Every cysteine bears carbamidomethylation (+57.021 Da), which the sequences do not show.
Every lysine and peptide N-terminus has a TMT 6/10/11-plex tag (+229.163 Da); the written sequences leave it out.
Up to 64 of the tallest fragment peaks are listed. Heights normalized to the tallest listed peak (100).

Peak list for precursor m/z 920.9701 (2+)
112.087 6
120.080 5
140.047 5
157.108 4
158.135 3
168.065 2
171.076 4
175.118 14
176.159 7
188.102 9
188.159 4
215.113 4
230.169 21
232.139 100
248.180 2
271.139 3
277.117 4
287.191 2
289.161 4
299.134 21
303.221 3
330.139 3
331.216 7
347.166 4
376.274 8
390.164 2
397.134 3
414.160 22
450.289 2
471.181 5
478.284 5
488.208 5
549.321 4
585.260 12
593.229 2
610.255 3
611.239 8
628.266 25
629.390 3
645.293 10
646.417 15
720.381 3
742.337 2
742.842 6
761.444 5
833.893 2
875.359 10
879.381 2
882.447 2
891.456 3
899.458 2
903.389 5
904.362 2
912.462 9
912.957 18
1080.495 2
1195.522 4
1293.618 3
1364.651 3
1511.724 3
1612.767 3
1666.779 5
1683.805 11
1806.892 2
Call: TFAGNMNDDNRK
P(correct): 0.99
Modifications: only the fixed ones; Theoretical neutral mass: 1839.9303 Da; Explained intensity: 25%; Backbone bonds with an ion: 7 of 11
Fragment ions:
112.087,immonium R-NH3
120.080,immonium F
230.169,cleaved tag
303.221,a1
331.216,b1
376.274,y1
450.289,a2
478.284,b2
549.321,b3
629.390,y3-NH3
646.417,y3
720.381,b5
761.444,y4
912.462,prec-NH3 2+
912.957,prec-NH3 2+ isotope
1080.495,b8
1195.522,b9

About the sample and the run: The material is from Nematostella vectensis. Experimental condition: material: decellularized mesoglea (extracellular matrix). Protease used: trypsin. For these measurements the instrument was Q Exactive.